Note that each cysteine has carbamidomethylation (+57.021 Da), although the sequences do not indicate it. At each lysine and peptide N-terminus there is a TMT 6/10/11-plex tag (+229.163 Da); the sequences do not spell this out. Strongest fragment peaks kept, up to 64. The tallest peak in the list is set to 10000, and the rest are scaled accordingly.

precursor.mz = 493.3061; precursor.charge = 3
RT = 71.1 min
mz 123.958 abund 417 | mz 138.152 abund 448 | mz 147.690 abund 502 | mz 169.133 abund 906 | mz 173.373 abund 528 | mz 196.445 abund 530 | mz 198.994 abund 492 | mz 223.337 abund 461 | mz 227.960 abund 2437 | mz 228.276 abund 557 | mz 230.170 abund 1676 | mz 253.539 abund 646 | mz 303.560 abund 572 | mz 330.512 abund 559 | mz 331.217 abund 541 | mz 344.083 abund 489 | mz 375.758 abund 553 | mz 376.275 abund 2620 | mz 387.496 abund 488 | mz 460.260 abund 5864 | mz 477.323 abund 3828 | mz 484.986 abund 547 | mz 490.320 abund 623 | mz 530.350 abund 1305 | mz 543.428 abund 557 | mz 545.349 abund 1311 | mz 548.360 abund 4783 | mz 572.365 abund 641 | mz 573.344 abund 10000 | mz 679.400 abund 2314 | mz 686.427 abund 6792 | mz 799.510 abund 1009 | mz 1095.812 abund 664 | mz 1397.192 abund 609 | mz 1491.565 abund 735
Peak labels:
whole tag: 230.170
b1: 331.217
y1: 376.275
b2: 460.260
y2: 477.323
y3-H2O: 530.350
a3: 545.349
y3: 548.360
b3: 573.344
y4: 679.400
b4: 686.427
b5: 799.510
Likeliest peptide: TEIIIMATK - 99%
PTMs: only the fixed ones | Formula: C61[13C]8H122N12[15N]2O18S | Precursor mass error: -1.8 ppm | Bond coverage: 8 of 8 | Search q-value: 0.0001 | Neutral mass: 1476.896 Da | Residues the ladder does not order: none

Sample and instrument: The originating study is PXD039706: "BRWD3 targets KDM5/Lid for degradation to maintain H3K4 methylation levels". Organism: Drosophila melanogaster. Experimental condition: material: embryos; time: 18-24 h after egg laying; extract: anti-HA immunoprecipitation; mixed conditions: BRWD3-HA IP and Oregon-R control IP, 3 replicates each. Cleavage enzyme: trypsin. Fragmentation was carried out by HCD, with Orbitrap Fusion as the instrument.